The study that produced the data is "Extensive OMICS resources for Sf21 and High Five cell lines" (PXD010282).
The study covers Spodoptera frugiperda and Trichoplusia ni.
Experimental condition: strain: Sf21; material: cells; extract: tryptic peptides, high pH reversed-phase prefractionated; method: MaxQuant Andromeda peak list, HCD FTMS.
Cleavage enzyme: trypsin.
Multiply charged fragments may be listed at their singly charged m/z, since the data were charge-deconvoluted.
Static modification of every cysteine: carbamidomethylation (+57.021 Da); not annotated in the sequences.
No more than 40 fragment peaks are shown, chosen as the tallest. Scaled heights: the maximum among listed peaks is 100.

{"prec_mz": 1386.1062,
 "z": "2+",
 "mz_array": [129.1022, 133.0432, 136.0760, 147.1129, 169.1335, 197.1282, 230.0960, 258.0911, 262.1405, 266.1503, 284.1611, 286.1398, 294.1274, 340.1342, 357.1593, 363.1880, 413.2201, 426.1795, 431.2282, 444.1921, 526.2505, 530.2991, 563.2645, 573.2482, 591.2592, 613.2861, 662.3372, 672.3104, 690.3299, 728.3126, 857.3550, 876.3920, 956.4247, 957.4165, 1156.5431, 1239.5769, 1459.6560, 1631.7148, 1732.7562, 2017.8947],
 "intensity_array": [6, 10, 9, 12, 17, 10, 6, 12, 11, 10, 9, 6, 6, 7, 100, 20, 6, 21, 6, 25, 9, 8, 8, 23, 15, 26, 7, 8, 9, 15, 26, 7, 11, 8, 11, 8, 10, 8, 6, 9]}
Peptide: CPVSFVGEVTGDGYM[Oxidation]SLVEDSYTDK, probability 98%
Calculated mass: 2770.1990 Da; Share of listed intensity explained: 93%; Cleavages seen: 15 of 24; Residues the ladder does not order: C1-P2, G7-E8, V9-M15, S16-L17
Annotation: y1 at 147.11, y2 at 262.14, y3 at 363.19, y4 at 526.25, y5 at 613.29, y6 at 728.31, y7 at 857.36, y8 at 956.42, y10 at 1156.54, b2 at 258.09, b3 at 357.16, b4 at 444.19, b5 at 591.26, b6 at 690.33, b8 at 876.39, y1-18 at 129.10, y11-64 at 1239.58, y13-64 at 1459.66, y15-64 at 1631.71, y16-64 at 1732.76, y19-64 at 2017.89, b4-18 at 426.18, b5-18 at 573.25, a1 at 133.04, a2 at 230.10, a5 at 563.26, a6 at 662.34, PV-28 internal at 169.13, PV internal at 197.13, PVS-18 internal at 266.15, PVS internal at 284.16, VGE internal at 286.14, PVSF internal at 431.23, PVSFV internal at 530.30, Y immonium at 136.08